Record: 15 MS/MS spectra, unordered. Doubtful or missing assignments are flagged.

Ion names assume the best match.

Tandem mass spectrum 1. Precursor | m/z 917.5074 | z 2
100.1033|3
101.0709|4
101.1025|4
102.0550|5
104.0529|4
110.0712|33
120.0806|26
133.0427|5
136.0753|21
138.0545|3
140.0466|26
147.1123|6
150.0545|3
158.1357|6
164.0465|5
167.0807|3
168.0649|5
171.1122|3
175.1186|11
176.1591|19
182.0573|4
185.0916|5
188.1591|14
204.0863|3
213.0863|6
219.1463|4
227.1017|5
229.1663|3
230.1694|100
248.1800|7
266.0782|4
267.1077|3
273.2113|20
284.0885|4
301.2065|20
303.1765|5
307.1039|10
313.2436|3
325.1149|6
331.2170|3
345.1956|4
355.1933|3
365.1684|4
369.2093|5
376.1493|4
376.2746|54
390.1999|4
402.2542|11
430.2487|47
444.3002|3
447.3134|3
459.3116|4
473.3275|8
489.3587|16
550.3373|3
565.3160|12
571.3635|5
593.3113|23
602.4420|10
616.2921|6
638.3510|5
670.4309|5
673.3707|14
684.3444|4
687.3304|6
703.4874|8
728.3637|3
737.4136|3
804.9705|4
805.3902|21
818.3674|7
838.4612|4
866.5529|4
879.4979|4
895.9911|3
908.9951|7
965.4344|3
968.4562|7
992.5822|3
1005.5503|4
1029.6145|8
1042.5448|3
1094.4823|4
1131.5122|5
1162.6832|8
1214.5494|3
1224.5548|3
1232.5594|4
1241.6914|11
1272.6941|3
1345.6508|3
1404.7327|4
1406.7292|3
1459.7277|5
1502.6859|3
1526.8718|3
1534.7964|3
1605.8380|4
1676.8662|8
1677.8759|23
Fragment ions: 376.2746 (y1) | 489.3587 (y2) | 602.4420 (y3) | 703.4874 (y4) | 866.5529 (y5) | 1029.6145 (y6) | 1241.6914 (y8) | 301.2065 (b1) | 430.2487 (b2) | 593.3113 (b3) | 805.3902 (b5) | 968.4562 (b6) | 1131.5122 (b7) | 1232.5594 (b8) | 1345.6508 (b9) | 1214.5494 (b8-H2O) | 273.2113 (a1) | 402.2542 (a2) | 565.3160 (a3) | 908.9951 (precursor-NH3^2) | 376.1493 (internal YPD) | 102.0550 (E immonium) | 136.0753 (Y immonium) | 230.1694 (whole tag)
Suggested sequence: [+229.1629]-AEYPDYYTLIK[+229.1629], 0.99
Measured neutral mass: 1833.000 Da

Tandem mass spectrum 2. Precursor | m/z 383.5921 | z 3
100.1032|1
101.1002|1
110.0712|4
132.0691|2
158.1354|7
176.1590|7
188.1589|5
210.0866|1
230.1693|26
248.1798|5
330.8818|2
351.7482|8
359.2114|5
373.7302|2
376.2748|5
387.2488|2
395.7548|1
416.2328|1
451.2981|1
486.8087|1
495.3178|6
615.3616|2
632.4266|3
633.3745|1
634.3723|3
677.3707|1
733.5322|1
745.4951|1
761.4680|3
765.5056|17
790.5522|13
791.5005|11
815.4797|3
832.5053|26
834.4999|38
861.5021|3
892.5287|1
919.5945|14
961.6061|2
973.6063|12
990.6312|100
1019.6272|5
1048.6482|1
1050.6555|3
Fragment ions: no assignments
Suggested sequence: no reliable match
Measured neutral mass: 1147.754 Da

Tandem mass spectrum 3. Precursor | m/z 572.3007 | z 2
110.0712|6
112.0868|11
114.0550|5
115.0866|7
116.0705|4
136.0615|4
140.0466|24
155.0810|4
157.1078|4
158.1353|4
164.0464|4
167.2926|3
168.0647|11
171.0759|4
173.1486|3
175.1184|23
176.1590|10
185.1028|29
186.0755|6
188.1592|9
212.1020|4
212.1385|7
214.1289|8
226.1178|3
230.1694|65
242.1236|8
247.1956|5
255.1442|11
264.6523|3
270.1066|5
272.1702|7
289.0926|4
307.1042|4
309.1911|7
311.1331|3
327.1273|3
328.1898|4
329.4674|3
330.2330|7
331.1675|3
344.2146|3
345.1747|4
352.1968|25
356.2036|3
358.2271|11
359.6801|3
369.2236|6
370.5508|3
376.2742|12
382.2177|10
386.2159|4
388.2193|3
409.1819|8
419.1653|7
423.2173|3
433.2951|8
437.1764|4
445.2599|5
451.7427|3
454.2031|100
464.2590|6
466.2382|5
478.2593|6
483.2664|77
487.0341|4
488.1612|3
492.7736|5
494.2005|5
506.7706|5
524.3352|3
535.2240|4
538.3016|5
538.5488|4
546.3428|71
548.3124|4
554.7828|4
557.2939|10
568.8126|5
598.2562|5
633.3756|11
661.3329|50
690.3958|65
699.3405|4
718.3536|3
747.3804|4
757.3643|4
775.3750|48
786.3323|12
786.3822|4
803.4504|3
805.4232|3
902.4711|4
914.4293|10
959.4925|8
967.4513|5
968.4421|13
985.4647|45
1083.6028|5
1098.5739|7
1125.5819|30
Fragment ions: 175.1184 (y1) | 272.1702 (y2) | 369.2236 (y3) | 483.2664 (y5) | 699.3405 (y7) | 358.2271 (b1) | 445.2599 (b2) | 661.3329 (b4) | 718.3536 (b5) | 775.3750 (b6) | 157.1078 (y1-H2O) | 255.1442 (y2-NH3) | 352.1968 (y3-NH3) | 466.2382 (y5-NH3) | 757.3643 (b6-H2O) | 330.2330 (a1) | 747.3804 (a6) | 212.1020 (internal GGP) | 327.1273 (internal DGGP) | 112.0868 (R-NH3 immonium) | 230.1694 (whole tag)
Suggested sequence: [+229.1629]-QSTDGGPPR, 0.95
Measured neutral mass: 1142.587 Da

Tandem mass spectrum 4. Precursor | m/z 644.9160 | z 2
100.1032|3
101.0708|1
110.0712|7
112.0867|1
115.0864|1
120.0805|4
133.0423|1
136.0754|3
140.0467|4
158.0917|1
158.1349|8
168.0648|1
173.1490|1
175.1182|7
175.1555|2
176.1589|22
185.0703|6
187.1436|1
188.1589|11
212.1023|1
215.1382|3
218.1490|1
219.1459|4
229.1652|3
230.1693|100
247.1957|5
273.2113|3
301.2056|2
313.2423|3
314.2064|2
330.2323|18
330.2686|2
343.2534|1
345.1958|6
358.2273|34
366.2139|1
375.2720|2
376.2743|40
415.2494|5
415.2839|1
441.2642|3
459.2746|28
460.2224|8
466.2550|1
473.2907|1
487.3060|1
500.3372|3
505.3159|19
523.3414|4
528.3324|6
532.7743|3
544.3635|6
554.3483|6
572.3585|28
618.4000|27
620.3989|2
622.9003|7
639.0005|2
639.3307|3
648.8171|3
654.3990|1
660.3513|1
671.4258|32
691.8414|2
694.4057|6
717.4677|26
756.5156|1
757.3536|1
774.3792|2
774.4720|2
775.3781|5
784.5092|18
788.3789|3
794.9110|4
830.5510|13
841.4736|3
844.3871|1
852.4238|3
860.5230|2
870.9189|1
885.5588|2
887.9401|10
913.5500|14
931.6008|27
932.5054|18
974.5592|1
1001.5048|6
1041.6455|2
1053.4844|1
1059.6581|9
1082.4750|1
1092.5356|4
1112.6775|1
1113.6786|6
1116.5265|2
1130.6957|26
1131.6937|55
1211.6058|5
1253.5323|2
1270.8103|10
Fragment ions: 376.2743 (y1) | 505.3159 (y2) | 618.4000 (y3) | 717.4677 (y4) | 830.5510 (y5) | 931.6008 (y6) | 358.2273 (b1) | 459.2746 (b2) | 572.3585 (b3) | 671.4258 (b4) | 784.5092 (b5) | 913.5500 (b6) | 487.3060 (y2-H2O) | 441.2642 (b2-H2O) | 554.3483 (b3-H2O) | 654.3990 (b4-NH3) | 330.2323 (a1) | 544.3635 (a3) | 756.5156 (a5) | 885.5588 (a6) | 187.1436 (internal TL-CO) | 215.1382 (internal TL) | 314.2064 (internal TLV) | 101.0708 (Q immonium) | 230.1693 (whole tag)
Suggested sequence: [+229.1629]-QTLVLEK[+229.1629], 0.40 / [+229.1629]-QLTVLEK[+229.1629], 0.05
These differ by one swap of neighbours.
Measured neutral mass: 1287.817 Da

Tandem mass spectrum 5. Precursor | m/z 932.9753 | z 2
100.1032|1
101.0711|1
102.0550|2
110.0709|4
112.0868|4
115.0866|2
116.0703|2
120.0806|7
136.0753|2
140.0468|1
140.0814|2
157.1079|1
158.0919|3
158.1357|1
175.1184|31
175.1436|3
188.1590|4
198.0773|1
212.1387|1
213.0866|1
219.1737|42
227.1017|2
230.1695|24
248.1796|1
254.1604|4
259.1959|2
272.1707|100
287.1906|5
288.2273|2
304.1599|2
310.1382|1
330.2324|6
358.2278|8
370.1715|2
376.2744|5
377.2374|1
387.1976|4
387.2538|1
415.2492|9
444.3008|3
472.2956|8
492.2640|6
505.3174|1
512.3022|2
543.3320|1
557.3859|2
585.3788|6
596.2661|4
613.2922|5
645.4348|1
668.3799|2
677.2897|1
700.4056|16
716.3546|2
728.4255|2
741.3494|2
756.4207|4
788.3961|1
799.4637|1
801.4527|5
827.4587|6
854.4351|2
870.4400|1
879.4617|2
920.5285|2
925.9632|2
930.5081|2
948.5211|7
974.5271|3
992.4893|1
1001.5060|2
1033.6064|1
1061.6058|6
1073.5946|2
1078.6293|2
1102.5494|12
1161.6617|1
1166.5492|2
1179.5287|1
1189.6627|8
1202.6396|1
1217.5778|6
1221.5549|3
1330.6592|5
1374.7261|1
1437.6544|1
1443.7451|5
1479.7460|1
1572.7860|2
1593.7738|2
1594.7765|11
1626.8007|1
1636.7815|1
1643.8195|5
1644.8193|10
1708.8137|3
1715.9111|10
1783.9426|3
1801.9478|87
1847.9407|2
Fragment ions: 175.1184 (y1) | 272.1707 (y2) | 387.1976 (y3) | 287.1906 (b1) | 358.2278 (b2) | 415.2492 (b3) | 512.3022 (b4) | 756.4207 (b6) | 827.4587 (b7) | 974.5271 (b8) | 1073.5946 (b9) | 1202.6396 (b10) | 1593.7738 (b13) | 157.1079 (y1-H2O) | 158.0919 (y1-NH3) | 254.1604 (y2-H2O) | 370.1715 (y3-NH3) | 259.1959 (a1) | 330.2324 (a2) | 387.2538 (a3) | 728.4255 (a6) | 799.4637 (a7) | 102.0550 (E immonium) | 112.0868 (R-NH3 immonium) | 120.0806 (F immonium) | 230.1695 (whole tag)
Suggested sequence: [+229.1629]-GAGPPFAFVEFEDPR, 0.99
Measured neutral mass: 1863.936 Da

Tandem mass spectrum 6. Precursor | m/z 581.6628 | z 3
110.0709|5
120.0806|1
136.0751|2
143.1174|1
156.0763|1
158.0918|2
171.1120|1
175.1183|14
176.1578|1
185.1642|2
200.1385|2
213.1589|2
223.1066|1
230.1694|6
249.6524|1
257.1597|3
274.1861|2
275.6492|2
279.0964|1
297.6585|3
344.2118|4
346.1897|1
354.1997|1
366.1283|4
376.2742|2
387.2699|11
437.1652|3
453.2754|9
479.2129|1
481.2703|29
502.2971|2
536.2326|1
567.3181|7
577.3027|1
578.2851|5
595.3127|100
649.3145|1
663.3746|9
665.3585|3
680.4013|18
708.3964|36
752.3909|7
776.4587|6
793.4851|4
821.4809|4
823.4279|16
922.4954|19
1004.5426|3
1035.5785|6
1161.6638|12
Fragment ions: 175.1183 (y1) | 274.1861 (y2) | 387.2699 (y3) | 502.2971 (y4) | 665.3585 (y5) | 752.3909 (y6) | 823.4279 (y7) | 922.4954 (y8) | 1035.5785 (y9) | 344.2118 (b1) | 481.2703 (b2) | 595.3127 (b3) | 708.3964 (b4) | 821.4809 (b5) | 158.0918 (y1-NH3) | 257.1597 (y2-NH3) | 577.3027 (b3-H2O) | 578.2851 (b3-NH3) | 346.1897 (b4-NH3^2) | 453.2754 (a2) | 567.3181 (a3) | 680.4013 (a4) | 793.4851 (a5) | 143.1174 (internal VA-CO) | 171.1120 (internal VA) | 185.1642 (internal IV-CO) | 213.1589 (internal IV) | 279.0964 (internal YD) | 366.1283 (internal SYD) | 437.1652 (internal ASYD) | 479.2129 (internal SYDI) | 110.0709 (H immonium) | 136.0751 (Y immonium) | 230.1694 (whole tag)
Suggested sequence: [+229.1629]-NHNLIVASYDIVR, 0.99
Measured neutral mass: 1741.967 Da

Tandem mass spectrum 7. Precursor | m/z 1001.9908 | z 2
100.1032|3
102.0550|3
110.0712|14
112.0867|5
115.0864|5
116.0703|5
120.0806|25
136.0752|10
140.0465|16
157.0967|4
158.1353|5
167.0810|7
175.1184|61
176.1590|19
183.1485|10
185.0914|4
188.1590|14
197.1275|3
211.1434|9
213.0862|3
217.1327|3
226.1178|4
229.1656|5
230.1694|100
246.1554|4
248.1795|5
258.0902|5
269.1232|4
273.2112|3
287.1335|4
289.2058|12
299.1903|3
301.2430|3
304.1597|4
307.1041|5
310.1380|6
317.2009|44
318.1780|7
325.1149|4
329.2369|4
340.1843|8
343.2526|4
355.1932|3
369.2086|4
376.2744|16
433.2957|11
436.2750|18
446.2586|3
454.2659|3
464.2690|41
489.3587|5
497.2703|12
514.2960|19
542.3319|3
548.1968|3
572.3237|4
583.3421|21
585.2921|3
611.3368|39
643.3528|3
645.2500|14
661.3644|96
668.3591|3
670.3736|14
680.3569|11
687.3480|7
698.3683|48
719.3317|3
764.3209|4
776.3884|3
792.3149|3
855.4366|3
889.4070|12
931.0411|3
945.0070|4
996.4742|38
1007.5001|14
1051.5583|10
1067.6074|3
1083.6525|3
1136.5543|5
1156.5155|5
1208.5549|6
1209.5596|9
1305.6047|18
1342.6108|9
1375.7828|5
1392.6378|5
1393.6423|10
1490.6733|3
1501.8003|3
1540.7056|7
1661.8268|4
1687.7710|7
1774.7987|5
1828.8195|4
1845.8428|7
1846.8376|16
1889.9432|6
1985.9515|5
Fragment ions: 175.1184 (y1) | 304.1597 (y2) | 514.2960 (y4) | 661.3644 (y5) | 776.3884 (y6) | 996.4742 (y8) | 1208.5549 (y10) | 1305.6047 (y11) | 1392.6378 (y12) | 317.2009 (b1) | 464.2690 (b2) | 611.3368 (b3) | 698.3683 (b4) | 1007.5001 (b7) | 1342.6108 (b10) | 287.1335 (y2-NH3) | 497.2703 (y4-NH3) | 643.3528 (y5-H2O) | 446.2586 (b2-H2O) | 680.3569 (b4-H2O) | 289.2058 (a1) | 436.2750 (a2) | 583.3421 (a3) | 670.3736 (a4) | 157.0967 (internal SP-CO) | 167.0810 (internal SP-H2O) | 183.1485 (internal PL-CO) | 185.0914 (internal SP) | 211.1434 (internal PL) | 213.0862 (internal PD) | 310.1380 (internal PPD) | 340.1843 (internal PLE) | 548.1968 (internal PDGYD) | 645.2500 (internal PPDGYD) | 102.0550 (E immonium) | 112.0867 (R-NH3 immonium) | 120.0806 (F immonium) | 136.0752 (Y immonium) | 230.1694 (whole tag)
Suggested sequence: [+229.1629]-SFFSPPDGYDFPLER, 0.99
Measured neutral mass: 2001.967 Da

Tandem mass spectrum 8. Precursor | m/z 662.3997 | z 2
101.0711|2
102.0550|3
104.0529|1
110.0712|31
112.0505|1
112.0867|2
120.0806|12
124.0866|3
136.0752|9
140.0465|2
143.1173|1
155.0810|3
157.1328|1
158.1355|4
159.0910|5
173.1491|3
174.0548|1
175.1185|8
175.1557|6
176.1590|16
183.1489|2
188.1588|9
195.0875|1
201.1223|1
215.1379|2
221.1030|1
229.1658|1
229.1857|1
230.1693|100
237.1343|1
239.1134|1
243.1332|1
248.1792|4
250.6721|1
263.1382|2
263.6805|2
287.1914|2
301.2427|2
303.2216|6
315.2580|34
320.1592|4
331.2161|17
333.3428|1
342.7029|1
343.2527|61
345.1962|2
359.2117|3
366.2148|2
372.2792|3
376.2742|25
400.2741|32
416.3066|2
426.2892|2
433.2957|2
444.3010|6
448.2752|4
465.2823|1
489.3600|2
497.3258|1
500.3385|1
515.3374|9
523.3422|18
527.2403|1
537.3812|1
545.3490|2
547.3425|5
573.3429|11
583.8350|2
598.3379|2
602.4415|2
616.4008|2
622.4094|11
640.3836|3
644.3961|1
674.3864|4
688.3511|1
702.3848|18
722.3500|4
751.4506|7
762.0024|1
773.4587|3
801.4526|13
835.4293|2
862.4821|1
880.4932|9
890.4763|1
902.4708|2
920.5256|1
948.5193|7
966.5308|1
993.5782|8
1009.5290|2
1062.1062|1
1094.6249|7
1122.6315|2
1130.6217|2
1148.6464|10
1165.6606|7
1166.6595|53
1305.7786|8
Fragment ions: no assignments
Suggested sequence: no confident match
Measured neutral mass: 1322.785 Da

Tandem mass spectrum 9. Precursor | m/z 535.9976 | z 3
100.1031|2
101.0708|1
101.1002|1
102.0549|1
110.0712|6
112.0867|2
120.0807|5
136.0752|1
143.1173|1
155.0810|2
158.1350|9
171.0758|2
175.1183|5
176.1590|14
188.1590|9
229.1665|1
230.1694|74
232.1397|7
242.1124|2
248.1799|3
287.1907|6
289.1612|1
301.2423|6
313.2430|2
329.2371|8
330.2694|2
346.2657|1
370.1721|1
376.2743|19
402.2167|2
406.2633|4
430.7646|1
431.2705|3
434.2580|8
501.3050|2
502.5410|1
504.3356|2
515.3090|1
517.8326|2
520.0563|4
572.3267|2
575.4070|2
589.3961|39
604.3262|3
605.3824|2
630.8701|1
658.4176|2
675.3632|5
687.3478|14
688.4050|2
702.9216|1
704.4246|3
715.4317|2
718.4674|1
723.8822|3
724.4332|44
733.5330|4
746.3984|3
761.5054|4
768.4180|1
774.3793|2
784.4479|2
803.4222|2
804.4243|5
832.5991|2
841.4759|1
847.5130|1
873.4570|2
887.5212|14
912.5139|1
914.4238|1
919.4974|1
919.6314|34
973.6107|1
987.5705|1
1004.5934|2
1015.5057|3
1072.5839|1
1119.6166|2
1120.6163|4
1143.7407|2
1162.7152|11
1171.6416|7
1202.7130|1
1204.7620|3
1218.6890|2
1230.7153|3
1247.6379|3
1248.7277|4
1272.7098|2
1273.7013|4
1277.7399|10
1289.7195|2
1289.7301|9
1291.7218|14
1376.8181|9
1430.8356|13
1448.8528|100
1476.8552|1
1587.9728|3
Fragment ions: 376.2743 (y1) | 504.3356 (y2) | 605.3824 (y3) | 718.4674 (y4) | 847.5130 (y5) | 1204.7620 (y6) | 287.1907 (b1) | 402.2167 (b2) | 501.3050 (b5^2) | 1230.7153 (b7) | 1202.7130 (a7) | 101.0708 (Q immonium) | 102.0549 (E immonium) | 230.1694 (whole tag)
Suggested sequence: [+229.1629]-GDK[+229.1629]ELTQK[+229.1629], 0.90
Measured neutral mass: 1604.971 Da

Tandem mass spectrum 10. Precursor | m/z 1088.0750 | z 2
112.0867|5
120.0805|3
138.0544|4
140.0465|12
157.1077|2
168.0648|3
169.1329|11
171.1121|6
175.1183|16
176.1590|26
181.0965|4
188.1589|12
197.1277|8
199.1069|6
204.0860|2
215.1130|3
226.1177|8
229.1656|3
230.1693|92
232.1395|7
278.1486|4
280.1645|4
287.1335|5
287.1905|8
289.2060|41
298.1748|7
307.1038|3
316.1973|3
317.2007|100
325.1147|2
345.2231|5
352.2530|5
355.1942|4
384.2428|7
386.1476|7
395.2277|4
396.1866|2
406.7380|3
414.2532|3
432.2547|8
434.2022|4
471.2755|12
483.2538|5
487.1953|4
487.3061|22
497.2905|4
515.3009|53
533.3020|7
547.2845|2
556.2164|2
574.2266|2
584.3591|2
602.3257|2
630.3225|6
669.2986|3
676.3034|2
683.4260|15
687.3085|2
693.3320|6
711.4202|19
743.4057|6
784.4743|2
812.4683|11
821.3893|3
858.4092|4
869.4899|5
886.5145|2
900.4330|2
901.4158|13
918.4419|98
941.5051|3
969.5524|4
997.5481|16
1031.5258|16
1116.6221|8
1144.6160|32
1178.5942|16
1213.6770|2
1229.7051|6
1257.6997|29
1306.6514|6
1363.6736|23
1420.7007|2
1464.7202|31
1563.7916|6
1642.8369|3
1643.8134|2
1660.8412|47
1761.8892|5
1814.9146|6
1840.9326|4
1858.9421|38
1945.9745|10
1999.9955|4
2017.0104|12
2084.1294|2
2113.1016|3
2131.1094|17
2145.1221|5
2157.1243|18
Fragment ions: no assignments
Suggested sequence: no reliable match
Measured neutral mass: 2174.135 Da

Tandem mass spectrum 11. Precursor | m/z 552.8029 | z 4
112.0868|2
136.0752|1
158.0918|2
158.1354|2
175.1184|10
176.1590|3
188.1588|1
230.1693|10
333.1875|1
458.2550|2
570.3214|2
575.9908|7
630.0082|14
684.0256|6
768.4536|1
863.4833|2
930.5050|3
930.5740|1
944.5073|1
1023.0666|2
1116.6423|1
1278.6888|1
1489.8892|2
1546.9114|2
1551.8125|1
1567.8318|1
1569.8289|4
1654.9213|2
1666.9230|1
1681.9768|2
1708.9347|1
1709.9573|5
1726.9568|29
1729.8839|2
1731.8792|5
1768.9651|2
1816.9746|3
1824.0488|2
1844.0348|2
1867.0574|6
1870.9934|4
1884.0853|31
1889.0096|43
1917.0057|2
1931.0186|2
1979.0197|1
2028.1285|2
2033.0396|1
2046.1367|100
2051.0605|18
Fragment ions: no assignments
Suggested sequence: unknown
Measured neutral mass: 2207.182 Da

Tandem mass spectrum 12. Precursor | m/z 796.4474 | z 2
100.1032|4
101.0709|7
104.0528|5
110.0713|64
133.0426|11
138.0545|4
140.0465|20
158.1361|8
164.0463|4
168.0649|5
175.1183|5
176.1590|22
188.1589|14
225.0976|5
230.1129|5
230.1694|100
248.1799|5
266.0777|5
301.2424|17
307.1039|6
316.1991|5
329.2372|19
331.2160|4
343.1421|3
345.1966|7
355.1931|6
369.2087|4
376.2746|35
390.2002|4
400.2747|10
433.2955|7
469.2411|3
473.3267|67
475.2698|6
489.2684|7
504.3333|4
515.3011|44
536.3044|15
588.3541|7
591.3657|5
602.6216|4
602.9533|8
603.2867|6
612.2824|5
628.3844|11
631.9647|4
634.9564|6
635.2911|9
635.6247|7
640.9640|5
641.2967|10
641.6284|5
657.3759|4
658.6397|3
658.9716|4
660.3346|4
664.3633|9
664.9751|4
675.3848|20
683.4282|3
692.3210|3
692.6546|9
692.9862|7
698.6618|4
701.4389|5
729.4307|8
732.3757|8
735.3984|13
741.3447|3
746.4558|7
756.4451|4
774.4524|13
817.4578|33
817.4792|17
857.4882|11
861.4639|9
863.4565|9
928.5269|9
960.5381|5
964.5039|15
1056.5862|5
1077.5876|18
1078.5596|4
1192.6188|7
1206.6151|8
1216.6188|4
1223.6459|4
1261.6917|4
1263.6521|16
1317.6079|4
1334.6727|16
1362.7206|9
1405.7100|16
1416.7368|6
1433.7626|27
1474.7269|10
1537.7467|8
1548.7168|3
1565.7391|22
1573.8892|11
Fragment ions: no assignments
Suggested sequence: no peptide assigned
Measured neutral mass: 1590.880 Da

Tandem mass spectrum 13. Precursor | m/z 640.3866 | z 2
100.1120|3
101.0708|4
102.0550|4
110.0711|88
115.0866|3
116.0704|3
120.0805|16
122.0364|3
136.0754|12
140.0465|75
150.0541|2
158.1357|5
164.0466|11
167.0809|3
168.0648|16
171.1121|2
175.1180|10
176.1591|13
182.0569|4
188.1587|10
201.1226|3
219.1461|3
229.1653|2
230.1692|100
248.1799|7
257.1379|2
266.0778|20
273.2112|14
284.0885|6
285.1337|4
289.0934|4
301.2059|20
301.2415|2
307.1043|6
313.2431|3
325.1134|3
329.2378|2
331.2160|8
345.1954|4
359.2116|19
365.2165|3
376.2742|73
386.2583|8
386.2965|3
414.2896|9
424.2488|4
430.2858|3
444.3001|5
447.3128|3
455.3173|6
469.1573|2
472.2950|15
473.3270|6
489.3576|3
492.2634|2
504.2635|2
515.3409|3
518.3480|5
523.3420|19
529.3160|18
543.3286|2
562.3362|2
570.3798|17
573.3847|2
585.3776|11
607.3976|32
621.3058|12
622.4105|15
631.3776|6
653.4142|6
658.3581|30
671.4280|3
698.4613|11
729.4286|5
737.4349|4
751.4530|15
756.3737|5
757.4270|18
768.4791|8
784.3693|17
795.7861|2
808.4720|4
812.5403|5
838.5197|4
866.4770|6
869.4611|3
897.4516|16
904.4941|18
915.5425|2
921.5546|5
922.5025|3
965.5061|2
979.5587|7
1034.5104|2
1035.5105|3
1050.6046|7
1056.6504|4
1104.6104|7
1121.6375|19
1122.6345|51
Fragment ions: 376.2742 (y1) | 523.3420 (y2) | 622.4105 (y3) | 737.4349 (y4) | 808.4720 (y5) | 921.5546 (y6) | 359.2116 (b1) | 472.2950 (b2) | 543.3286 (b3) | 658.3581 (b4) | 757.4270 (b5) | 904.4941 (b6) | 331.2160 (a1) | 444.3001 (a2) | 515.3409 (a3) | 729.4286 (a5) | 631.3776 (precursor-H2O^2) | 102.0550 (E immonium) | 120.0805 (F immonium) | 230.1692 (whole tag)
Suggested sequence: [+229.1629]-EIADVFK[+229.1629], 0.85
Measured neutral mass: 1278.759 Da

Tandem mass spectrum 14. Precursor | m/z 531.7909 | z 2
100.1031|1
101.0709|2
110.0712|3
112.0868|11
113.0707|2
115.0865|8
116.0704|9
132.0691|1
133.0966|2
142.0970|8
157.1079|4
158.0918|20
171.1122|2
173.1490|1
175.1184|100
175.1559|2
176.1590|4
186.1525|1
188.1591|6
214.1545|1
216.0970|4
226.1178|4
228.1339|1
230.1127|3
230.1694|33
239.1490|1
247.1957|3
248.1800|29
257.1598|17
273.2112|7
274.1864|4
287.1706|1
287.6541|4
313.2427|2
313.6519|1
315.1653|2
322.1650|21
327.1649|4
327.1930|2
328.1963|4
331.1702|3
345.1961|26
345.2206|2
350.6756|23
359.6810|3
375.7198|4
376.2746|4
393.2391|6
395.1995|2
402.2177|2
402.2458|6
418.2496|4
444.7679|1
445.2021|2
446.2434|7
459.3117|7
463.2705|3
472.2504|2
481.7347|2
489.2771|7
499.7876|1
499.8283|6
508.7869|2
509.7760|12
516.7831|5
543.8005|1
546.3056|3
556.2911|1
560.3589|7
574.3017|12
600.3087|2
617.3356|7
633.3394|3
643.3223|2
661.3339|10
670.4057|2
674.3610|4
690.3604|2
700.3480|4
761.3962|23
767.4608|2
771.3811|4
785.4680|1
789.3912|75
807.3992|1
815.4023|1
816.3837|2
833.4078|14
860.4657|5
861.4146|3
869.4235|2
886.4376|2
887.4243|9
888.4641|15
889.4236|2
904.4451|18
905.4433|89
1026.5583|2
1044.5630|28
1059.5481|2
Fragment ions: 175.1184 (y1) | 274.1864 (y2) | 345.2206 (y3) | 402.2458 (y4) | 489.2771 (y5) | 617.3356 (y6) | 345.1961 (b1) | 446.2434 (b2) | 574.3017 (b3) | 661.3339 (b4) | 789.3912 (b6) | 888.4641 (b7) | 157.1079 (y1-H2O) | 158.0918 (y1-NH3) | 257.1598 (y2-NH3) | 328.1963 (y3-NH3) | 472.2504 (y5-NH3) | 600.3087 (y6-NH3) | 556.2911 (b3-H2O) | 643.3223 (b4-H2O) | 700.3480 (b5-H2O) | 771.3811 (b6-H2O) | 418.2496 (a2) | 546.3056 (a3) | 633.3394 (a4) | 761.3962 (a6) | 860.4657 (a7) | 216.0970 (internal SGA) | 228.1339 (internal GAV) | 315.1653 (internal SGAV) | 101.0709 (Q immonium) | 112.0868 (R-NH3 immonium) | 230.1694 (whole tag)
Suggested sequence: [+229.1629]-DTQSGAVR, 0.98
Measured neutral mass: 1061.567 Da

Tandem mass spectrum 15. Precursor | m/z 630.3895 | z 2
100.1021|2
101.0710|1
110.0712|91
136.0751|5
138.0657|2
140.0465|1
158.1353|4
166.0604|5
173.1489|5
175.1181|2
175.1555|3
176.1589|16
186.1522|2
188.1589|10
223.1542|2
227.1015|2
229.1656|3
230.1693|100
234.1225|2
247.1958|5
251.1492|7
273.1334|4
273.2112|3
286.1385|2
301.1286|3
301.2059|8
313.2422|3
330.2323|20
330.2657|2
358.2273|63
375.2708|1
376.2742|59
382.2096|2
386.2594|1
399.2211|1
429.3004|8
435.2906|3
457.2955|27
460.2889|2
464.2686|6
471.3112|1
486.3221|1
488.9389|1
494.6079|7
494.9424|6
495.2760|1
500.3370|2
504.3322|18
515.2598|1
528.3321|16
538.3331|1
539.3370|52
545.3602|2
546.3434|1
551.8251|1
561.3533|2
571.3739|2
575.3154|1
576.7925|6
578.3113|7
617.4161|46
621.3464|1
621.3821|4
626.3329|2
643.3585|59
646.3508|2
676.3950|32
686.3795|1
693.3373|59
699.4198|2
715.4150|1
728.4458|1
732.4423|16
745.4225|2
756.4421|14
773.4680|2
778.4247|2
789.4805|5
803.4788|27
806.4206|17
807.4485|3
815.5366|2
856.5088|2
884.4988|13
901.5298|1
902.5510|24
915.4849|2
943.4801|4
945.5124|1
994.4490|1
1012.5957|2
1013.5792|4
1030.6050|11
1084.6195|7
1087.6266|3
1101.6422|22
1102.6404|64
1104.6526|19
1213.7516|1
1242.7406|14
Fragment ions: 376.2742 (y1) | 504.3322 (y2) | 617.4161 (y3) | 732.4423 (y4) | 803.4788 (y5) | 902.5510 (y6) | 358.2273 (b1) | 457.2955 (b2) | 528.3321 (b3) | 643.3585 (b4) | 756.4421 (b5) | 884.4988 (b6) | 486.3221 (y2-H2O) | 715.4150 (y4-NH3) | 626.3329 (b4-NH3) | 330.2323 (a1) | 429.3004 (a2) | 500.3370 (a3) | 728.4458 (a5) | 856.5088 (a6) | 621.3821 (precursor-H2O^2) | 286.1385 (internal VAD) | 399.2211 (internal VADL) | 101.0710 (Q immonium) | 230.1693 (whole tag)
Suggested sequence: [+229.1629]-QVADLQK[+229.1629], 0.95
Measured neutral mass: 1258.764 Da

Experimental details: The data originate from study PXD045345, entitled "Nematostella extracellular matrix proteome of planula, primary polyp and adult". The origin of the sample is Nematostella vectensis. enzyme=trypsin. The experiment used Q Exactive as its mass spectrometer.